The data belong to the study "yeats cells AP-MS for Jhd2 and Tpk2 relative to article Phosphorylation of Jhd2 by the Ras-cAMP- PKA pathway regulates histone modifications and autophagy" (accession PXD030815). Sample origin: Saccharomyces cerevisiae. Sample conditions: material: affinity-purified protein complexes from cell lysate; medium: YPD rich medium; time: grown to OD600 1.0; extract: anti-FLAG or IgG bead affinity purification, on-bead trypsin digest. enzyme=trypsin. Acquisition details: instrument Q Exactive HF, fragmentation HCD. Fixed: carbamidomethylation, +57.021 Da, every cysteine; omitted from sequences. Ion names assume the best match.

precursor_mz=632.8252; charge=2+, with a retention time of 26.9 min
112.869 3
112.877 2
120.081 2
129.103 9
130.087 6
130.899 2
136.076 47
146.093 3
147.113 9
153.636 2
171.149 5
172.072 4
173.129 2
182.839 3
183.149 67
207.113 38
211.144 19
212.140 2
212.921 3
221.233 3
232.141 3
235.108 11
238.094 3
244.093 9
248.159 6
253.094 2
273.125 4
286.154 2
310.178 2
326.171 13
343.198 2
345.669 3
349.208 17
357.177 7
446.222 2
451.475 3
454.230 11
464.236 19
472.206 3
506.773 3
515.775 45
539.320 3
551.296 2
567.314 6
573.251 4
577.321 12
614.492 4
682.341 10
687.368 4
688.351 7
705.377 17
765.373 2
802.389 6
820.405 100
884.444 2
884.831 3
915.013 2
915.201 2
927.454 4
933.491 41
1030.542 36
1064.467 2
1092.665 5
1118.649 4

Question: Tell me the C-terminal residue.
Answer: That is lysine (K).

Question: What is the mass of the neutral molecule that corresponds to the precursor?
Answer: In daltons, 1263.636, from (m/z − 1.00728) × 2.

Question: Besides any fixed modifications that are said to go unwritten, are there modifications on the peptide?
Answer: None to report.

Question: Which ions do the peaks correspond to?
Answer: 147.113 [y1]; 248.159 [y2]; 349.208 [y3]; 464.236 [y4]; 577.321 [y5]; 705.377 [y6]; 820.405 [y7]; 933.491 [y8]; 1030.542 [y9]; 515.775 [y9 2+]; 551.296 [y10 2+]; 235.108 [b2]; 129.103 [y1-H2O]; 130.087 [y1-NH3]; 446.222 [y4-H2O]; 687.368 [y6-H2O]; 688.351 [y6-NH3]; 802.389 [y7-H2O]; 506.773 [y9-H2O 2+]; 207.113 [a2]; 183.149 [internal PI-CO]; 211.144 [internal PI]; 244.093 [internal DQ]; 326.171 [internal PID]; 357.177 [internal IDQ]; 454.230 [internal PIDQ]; 472.206 [internal DQID]; 567.314 [internal PIDQI]; 682.341 [internal PIDQID]; 136.076 [Y immonium]

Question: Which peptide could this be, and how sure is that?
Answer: YAPIDQIDTTK - high, 99%

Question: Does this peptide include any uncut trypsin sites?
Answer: Zero missed sites.

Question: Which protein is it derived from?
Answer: Sulfate adenylyltransferase (MET3, P08536), residues 340 to 350.

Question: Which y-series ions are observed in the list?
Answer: y1, y2, y3, y4, y5, y6, y7, y8, y9 and y10.

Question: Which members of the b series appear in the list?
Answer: b2.